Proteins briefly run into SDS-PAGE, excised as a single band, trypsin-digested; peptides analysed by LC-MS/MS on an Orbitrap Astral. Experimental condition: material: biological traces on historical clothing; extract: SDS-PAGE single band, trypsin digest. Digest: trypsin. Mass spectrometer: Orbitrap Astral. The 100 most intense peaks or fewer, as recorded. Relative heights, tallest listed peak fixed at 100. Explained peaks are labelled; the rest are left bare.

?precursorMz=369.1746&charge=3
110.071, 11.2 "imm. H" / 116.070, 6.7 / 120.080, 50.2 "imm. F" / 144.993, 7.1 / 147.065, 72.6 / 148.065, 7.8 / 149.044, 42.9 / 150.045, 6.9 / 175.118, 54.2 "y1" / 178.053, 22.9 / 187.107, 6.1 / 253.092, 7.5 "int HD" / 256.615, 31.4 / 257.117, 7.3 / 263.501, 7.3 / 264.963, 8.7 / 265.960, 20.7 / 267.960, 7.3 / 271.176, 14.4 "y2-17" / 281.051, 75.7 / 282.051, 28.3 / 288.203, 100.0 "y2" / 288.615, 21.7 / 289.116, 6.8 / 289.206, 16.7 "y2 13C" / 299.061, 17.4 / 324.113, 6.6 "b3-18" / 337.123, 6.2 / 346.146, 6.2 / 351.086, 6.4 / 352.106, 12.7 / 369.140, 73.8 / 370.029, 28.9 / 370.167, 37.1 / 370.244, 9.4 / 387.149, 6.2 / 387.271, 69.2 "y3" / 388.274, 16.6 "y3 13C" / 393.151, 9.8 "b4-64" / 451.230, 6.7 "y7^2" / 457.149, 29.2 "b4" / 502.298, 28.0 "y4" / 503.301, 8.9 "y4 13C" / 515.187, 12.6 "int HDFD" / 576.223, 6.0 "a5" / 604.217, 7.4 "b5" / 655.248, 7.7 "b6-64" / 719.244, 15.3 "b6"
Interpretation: GM[Oxidation]HDFDVLR [0.99]
Modifications: oxidation on M2 | Calculated monoisotopic mass: 1104.5022 Da | Error: -0.2 ppm | Cleavages seen: 6 of 8 | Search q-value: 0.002 | Residues the ladder does not order: G1-M2, H3-D4